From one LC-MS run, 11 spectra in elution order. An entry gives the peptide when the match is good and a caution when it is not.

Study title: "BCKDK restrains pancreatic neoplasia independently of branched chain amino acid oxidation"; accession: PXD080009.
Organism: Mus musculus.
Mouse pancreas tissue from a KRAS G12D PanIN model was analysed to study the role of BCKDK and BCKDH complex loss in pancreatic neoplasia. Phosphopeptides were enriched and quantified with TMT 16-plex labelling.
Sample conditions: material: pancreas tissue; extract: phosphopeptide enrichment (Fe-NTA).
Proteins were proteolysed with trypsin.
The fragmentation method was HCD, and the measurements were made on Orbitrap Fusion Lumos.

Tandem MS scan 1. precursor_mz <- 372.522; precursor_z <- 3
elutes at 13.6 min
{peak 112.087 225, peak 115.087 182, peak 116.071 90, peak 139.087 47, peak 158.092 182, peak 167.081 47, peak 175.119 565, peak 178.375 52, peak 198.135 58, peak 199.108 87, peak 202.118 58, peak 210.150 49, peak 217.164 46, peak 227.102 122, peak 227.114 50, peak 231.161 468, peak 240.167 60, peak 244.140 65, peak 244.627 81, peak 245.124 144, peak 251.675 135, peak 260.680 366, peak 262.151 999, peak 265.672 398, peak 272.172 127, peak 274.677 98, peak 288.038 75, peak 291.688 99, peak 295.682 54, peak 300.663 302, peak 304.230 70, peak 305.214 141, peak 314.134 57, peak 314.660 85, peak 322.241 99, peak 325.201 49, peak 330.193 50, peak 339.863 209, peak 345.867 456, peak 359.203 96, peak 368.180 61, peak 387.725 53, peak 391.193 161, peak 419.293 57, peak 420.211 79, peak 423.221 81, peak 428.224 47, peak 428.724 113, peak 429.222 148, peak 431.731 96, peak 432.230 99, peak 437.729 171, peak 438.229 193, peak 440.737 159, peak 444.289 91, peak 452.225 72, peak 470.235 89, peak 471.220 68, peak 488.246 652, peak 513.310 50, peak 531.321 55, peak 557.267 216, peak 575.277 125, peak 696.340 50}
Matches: no peptide assigned

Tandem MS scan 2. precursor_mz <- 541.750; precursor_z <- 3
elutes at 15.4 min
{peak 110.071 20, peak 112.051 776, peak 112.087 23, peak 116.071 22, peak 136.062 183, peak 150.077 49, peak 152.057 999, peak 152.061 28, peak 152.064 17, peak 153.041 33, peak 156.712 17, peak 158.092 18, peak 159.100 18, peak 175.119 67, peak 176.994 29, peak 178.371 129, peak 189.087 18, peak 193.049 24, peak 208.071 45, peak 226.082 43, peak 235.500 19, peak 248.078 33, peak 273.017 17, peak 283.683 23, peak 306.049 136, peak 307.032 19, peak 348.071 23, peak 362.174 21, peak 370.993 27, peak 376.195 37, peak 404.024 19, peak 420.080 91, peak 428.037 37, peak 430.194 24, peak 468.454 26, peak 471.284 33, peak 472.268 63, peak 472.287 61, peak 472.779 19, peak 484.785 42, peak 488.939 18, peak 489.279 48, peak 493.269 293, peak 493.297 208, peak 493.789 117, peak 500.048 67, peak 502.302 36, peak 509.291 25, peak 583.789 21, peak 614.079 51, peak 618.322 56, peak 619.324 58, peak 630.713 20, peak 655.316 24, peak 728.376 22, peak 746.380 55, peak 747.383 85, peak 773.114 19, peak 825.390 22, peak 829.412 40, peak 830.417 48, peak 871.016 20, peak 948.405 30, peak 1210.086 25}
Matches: no confident match

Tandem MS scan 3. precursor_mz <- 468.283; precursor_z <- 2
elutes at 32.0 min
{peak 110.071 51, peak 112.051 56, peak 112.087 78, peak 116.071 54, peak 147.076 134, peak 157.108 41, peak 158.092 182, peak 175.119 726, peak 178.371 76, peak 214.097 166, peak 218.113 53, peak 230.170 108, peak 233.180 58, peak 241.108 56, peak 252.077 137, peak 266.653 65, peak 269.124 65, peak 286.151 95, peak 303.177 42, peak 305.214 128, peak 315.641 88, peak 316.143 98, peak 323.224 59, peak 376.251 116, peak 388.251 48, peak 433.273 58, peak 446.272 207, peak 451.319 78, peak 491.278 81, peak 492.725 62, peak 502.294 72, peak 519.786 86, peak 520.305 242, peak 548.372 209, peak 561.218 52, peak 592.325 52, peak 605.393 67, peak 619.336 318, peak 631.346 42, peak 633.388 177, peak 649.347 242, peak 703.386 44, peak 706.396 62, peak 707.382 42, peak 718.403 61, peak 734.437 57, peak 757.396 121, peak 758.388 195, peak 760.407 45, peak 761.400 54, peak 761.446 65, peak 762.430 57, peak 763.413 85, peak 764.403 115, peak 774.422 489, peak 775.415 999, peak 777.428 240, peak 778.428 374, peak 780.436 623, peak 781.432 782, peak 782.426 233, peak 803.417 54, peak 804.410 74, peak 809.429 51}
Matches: unassigned

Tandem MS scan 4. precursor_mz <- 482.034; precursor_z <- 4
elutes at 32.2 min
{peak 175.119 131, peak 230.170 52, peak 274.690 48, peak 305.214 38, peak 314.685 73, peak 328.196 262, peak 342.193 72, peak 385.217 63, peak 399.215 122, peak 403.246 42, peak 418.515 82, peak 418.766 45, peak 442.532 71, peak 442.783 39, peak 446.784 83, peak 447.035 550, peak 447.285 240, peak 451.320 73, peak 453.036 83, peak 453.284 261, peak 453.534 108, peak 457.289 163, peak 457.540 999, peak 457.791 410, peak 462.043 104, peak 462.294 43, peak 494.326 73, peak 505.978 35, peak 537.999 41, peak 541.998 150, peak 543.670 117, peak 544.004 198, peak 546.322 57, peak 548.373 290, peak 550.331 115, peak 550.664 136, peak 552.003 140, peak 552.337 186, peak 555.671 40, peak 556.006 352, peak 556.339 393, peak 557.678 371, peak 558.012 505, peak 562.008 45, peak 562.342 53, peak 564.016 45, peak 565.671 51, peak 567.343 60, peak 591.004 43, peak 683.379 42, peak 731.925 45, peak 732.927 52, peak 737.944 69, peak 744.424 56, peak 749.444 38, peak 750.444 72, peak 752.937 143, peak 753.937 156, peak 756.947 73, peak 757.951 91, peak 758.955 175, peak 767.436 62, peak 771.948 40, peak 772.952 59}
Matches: none found

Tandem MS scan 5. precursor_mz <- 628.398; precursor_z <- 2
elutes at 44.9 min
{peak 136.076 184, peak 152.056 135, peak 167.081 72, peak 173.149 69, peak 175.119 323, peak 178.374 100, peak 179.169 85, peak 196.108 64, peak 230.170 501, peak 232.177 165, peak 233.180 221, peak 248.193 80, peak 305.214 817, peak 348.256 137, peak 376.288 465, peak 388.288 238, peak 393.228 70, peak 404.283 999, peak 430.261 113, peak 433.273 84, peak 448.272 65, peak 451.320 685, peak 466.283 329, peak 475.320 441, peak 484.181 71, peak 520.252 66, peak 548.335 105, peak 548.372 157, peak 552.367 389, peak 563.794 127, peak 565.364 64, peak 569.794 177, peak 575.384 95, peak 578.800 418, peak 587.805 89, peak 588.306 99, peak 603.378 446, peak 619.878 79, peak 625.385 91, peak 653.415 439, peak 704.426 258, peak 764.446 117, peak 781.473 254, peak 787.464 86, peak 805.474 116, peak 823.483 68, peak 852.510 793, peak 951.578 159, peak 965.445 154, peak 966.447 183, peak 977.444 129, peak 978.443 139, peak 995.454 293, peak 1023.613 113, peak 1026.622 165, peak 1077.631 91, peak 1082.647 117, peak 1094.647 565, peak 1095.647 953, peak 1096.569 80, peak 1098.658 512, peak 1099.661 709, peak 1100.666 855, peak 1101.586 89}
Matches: none found

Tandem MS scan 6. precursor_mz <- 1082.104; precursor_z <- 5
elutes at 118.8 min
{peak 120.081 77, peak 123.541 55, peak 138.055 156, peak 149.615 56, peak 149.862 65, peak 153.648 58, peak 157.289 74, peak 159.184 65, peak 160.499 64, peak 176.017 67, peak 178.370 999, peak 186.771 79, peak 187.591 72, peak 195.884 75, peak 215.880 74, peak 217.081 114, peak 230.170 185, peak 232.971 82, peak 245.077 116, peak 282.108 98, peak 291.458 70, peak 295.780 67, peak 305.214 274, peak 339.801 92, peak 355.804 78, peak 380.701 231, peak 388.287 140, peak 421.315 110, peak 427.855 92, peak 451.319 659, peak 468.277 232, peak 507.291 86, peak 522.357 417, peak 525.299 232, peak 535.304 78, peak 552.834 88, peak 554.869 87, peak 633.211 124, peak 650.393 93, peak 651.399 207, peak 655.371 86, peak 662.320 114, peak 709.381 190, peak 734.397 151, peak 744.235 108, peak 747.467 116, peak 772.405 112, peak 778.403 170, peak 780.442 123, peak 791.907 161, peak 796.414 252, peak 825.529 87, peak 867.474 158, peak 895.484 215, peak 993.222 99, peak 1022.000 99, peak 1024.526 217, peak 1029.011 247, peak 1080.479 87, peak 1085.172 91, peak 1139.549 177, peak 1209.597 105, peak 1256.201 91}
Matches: none found

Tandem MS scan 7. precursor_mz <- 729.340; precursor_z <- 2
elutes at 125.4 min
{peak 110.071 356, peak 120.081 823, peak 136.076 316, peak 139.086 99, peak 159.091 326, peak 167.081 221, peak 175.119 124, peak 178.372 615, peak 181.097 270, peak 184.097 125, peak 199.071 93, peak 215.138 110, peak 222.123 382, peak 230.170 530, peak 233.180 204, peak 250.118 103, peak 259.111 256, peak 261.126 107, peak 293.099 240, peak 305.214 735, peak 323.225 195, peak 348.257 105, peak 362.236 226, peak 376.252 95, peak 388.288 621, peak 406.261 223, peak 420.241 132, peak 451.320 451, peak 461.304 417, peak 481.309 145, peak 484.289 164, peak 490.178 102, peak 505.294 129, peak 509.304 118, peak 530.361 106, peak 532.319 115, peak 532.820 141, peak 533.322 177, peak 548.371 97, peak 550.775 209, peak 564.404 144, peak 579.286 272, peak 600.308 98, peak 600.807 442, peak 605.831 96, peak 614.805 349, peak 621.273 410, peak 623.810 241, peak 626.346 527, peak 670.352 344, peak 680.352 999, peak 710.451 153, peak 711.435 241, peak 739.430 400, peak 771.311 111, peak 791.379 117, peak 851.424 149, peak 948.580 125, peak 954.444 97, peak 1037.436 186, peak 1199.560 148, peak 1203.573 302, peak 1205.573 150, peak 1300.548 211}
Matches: unknown

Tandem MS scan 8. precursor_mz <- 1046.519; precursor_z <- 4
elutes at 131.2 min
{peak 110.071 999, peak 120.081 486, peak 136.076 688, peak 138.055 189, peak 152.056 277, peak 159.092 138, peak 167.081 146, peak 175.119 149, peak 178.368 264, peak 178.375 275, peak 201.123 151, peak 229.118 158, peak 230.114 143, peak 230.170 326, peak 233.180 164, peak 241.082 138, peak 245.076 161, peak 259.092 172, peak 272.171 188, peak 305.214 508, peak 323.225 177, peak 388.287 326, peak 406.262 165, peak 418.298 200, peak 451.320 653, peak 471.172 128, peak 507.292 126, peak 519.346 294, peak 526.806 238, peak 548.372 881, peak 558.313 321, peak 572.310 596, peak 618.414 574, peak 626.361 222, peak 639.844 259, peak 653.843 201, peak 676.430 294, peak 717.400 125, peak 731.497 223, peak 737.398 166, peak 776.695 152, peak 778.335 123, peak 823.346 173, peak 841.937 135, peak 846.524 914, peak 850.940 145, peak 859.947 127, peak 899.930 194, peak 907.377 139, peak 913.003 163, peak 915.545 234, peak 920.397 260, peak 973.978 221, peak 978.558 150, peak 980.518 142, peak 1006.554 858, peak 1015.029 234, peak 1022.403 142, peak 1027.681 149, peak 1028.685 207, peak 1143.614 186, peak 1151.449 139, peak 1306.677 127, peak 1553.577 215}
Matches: {"[TMTpro]-K[TMTpro]S[Phospho]FEFEDASSLQSLYPSSPTENGTESQPK[TMTpro]": "45%", "[TMTpro]-K[TMTpro]SFEFEDAS[Phospho]SLQSLYPSSPTENGTESQPK[TMTpro]": "5%", "[TMTpro]-K[TMTpro]SFEFEDASS[Phospho]LQSLYPSSPTENGTESQPK[TMTpro]": "5%"}
Identified fragments, taking the likeliest candidate: 120.08 Imm-F | 136.08 Imm-Y | 305.21 cleaved tag | 451.32 y_1 | 548.37 y_2 | 676.43 y_3 | 737.40 b_7-98^2 | 859.95 b_10-98^2 | 899.93 b_10-18^2 | 980.52 b_12-98^2 | 1306.68 y_22^2

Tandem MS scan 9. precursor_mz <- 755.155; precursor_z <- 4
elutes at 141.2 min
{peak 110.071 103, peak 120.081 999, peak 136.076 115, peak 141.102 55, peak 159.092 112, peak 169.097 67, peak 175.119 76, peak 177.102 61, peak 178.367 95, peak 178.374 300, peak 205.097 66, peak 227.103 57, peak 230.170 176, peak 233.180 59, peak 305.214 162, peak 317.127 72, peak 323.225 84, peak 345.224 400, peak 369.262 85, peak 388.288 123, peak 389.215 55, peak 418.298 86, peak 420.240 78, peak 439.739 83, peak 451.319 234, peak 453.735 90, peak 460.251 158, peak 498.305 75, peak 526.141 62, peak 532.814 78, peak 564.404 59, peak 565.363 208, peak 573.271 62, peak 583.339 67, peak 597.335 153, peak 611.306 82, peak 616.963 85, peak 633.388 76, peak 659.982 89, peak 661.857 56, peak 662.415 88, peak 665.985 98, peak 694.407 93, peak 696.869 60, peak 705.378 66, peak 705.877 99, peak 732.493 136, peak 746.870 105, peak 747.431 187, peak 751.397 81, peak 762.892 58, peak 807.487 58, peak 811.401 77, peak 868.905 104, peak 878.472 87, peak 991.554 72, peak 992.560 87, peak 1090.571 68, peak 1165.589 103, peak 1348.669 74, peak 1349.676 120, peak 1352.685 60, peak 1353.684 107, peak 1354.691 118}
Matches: unidentified
Part of the spectrum fits: [TMTpro]-ITNNMIC[Carbamidomethyl]VGFLEGGK[TMTpro] (3+, m/z 754.41): 451.32 y_1 | 565.36 y_3 | 633.39 b_3 | 694.41 y_4 | 747.43 b_4 | 807.49 y_5 | 878.47 b_5 | 991.55 b_6

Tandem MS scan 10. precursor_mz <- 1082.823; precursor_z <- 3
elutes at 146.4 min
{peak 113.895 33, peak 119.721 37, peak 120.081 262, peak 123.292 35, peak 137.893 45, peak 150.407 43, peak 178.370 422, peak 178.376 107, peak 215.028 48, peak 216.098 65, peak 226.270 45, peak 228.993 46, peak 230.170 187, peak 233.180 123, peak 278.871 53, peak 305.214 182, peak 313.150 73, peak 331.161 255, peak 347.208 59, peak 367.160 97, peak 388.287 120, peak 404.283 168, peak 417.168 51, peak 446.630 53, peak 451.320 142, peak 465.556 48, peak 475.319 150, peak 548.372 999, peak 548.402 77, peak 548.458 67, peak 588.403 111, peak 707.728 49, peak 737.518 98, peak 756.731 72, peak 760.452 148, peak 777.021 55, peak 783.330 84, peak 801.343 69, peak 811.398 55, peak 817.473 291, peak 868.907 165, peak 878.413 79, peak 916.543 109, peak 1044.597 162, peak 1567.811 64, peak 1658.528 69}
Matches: no peptide assigned

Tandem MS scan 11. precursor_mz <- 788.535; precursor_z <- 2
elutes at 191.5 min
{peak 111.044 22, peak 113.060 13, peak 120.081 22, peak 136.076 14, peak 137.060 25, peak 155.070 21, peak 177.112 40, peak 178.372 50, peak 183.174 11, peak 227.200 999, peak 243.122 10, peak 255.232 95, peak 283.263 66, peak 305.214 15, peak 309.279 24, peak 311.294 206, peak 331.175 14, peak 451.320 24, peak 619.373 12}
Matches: unidentified